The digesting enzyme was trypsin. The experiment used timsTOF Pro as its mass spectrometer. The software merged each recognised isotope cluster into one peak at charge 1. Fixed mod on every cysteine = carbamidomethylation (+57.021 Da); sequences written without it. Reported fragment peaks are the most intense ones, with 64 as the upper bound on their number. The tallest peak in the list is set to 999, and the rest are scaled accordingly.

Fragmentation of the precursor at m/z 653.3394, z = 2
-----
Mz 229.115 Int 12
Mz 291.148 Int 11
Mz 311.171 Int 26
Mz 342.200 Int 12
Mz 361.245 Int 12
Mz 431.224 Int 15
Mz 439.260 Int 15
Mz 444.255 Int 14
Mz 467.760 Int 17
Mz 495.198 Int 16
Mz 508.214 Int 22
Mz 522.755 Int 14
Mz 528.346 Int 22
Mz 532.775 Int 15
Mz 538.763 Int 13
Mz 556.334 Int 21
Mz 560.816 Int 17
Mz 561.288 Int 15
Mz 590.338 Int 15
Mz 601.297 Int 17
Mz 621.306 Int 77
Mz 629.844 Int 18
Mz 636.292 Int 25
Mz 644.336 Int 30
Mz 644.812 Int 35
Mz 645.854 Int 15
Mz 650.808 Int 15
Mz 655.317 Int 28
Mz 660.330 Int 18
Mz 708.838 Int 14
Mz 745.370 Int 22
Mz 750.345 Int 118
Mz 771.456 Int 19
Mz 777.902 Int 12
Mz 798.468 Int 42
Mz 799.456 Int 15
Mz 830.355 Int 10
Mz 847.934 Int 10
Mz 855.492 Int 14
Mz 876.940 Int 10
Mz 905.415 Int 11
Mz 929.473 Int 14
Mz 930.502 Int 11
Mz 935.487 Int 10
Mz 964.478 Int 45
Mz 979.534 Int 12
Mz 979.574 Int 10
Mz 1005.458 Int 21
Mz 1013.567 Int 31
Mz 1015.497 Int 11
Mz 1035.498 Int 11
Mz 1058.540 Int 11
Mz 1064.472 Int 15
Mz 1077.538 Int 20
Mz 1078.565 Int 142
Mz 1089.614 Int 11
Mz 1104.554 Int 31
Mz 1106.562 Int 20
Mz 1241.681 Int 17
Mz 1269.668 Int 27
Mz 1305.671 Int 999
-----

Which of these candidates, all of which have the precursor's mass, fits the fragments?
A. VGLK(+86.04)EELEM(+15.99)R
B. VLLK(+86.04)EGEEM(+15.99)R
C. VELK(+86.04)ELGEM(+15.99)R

Option C, VELK(+86.04)ELGEM(+15.99)R. The b and y ion matches total 1 for A, 1 for B and 9 for C.

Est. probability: 90%
Marked peaks:
- 1305.67: precursor
- 750.35: y6
- 621.31: y5
- 964.48: y7
- 798.47: b6
- 1013.57: y8-CH4SO
- 644.34: precursor-H2O 2+
- 508.21: y4
- 556.33: b4
- 855.49: b7
- 229.12: b2
- 342.20: b3